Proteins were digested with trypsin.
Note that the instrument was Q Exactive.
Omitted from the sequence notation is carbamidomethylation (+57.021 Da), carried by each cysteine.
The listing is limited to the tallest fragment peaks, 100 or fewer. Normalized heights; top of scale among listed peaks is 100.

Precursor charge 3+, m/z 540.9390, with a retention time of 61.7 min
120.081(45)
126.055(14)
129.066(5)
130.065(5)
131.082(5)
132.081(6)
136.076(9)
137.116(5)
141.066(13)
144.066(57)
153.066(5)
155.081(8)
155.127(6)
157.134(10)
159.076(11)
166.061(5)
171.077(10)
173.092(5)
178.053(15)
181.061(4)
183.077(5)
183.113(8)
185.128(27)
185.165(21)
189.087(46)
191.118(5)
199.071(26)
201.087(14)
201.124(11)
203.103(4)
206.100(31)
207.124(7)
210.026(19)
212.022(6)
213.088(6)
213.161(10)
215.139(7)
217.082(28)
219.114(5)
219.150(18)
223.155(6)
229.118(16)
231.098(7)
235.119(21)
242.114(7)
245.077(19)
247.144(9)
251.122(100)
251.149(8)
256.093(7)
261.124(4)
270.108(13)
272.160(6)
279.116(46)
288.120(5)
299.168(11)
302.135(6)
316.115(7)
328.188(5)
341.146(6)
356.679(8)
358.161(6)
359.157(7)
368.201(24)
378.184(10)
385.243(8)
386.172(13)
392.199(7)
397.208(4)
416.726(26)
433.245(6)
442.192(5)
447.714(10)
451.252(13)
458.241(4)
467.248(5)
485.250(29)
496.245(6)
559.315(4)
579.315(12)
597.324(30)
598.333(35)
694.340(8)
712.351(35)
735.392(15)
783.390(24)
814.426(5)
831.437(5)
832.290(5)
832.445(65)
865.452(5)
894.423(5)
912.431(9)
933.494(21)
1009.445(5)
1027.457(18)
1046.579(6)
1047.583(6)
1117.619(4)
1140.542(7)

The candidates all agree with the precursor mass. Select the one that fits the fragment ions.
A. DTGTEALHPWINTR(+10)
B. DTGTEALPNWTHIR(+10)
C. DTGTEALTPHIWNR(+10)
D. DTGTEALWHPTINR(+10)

C

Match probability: 99%
Assignments:
185.13  y1
189.09  a2
199.07  b2-H2O
217.08  b2
256.09  b3-H2O
270.11  internal GTE-H2O
288.12  internal GTE
299.17  y2
302.14  internal TEA
359.16  internal GTEA
368.20  y5^2
416.73  y6^2
458.24  y7-H2O^2
467.25  y7^2
485.25  y3
559.32  y9^2
598.33  y4
735.39  y5
832.45  y6
933.49  y7
1046.58  y8
1047.58  y8+i
1117.62  y9